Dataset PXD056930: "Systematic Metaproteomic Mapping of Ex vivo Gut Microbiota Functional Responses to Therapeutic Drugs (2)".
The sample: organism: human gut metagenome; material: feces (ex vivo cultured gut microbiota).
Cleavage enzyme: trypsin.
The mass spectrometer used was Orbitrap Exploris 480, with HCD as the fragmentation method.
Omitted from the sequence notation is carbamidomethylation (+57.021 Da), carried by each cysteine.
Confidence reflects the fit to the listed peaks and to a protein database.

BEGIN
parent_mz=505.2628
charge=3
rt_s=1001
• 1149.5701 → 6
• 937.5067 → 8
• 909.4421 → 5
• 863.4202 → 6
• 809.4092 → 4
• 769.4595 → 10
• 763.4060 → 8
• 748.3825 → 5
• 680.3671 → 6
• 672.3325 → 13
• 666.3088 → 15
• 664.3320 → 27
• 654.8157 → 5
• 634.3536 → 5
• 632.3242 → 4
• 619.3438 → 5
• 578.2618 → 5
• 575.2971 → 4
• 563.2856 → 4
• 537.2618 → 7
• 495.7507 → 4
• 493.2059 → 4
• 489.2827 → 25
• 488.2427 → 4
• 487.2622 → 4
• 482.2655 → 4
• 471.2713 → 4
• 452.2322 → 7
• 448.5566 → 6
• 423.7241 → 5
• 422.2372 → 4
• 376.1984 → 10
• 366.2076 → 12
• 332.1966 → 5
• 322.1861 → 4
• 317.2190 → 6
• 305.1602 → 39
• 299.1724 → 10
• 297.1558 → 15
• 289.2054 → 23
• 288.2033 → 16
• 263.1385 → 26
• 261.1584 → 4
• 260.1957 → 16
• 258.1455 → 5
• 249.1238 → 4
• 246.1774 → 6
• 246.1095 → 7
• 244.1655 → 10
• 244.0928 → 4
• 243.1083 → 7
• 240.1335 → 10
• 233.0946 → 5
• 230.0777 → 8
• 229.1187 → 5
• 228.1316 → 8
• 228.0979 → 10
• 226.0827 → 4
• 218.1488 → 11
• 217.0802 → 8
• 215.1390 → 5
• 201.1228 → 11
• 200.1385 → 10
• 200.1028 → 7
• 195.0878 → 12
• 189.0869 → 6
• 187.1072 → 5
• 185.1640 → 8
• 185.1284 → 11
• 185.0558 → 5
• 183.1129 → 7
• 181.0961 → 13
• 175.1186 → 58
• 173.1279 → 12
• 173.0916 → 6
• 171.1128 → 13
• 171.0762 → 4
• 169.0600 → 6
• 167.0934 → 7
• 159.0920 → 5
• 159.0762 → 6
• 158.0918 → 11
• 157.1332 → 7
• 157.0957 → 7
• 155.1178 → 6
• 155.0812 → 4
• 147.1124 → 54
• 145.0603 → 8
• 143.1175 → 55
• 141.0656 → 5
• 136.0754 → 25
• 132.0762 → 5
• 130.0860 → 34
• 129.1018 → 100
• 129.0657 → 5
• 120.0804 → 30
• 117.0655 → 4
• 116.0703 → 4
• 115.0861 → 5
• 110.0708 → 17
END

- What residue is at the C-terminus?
  Lysine (K)

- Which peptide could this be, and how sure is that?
  AVGHGTKDEEMVLK
Reliability: 99%

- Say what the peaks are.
    129.1018 y1-H2O
  143.1175 a2
  147.1124 y1
  130.0860 y1-NH3
  110.0708 imm(H)
  260.1957 y2
  672.3325 y12++
  171.1128 b2
  200.1385 a3
  228.1316 b3
  1149.5701 y10
  863.4202 y7
  448.5566 y12+++
  578.2618 b11++
  748.3825 y6
  619.3438 y5
  575.2971 y10++
  487.2622 y8-H2O++